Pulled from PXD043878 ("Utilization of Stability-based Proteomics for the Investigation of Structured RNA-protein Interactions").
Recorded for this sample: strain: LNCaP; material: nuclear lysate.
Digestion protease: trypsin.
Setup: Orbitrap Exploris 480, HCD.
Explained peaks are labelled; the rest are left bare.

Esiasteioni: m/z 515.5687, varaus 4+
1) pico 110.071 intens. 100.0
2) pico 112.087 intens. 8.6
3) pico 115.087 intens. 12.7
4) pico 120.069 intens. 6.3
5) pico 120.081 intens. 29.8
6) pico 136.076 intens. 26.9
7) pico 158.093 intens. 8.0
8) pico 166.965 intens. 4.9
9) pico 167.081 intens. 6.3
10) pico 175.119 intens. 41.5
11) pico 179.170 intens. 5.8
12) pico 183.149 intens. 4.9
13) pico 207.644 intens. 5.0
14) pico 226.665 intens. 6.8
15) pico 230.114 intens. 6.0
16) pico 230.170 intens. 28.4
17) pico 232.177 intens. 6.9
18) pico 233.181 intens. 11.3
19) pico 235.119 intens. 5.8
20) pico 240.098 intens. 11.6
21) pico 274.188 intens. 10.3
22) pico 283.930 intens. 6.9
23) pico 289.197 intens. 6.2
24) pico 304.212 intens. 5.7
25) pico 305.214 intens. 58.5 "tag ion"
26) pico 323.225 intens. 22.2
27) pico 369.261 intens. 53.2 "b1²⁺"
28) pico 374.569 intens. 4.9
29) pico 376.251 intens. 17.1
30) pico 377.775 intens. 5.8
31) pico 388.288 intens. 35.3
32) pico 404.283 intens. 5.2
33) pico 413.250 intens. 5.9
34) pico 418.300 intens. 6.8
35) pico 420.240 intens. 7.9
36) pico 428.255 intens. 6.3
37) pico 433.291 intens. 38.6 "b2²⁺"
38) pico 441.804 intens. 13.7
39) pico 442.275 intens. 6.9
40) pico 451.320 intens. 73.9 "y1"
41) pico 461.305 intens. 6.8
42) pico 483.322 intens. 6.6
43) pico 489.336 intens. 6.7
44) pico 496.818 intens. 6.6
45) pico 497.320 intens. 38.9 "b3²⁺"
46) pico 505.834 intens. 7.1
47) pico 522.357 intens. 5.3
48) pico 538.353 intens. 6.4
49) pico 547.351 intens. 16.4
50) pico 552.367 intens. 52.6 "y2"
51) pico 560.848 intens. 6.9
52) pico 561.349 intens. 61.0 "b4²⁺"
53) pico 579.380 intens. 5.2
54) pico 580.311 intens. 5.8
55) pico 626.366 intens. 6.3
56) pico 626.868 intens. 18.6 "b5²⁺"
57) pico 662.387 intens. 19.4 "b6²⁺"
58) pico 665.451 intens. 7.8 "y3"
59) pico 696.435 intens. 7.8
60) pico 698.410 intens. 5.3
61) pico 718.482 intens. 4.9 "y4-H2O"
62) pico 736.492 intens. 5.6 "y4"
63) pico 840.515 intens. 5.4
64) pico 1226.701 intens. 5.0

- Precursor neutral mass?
  2058.246 Da, calculated as (m/z − 1.00728) × 4.

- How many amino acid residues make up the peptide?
  Residues: 10.

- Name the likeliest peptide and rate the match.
  (+304.21)-K(+304.21)QQQMAALTK(+304.21)
Chance of being right: 99%

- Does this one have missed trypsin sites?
  Missed cleavages: 1; C-terminal to K1.

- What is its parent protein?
  Structural maintenance of chromosomes flexible hinge domain-containing protein 1 (SMCHD1, A6NHR9), residues 1619 to 1628.

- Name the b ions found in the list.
  b1, b2, b3, b4, b5 and b6.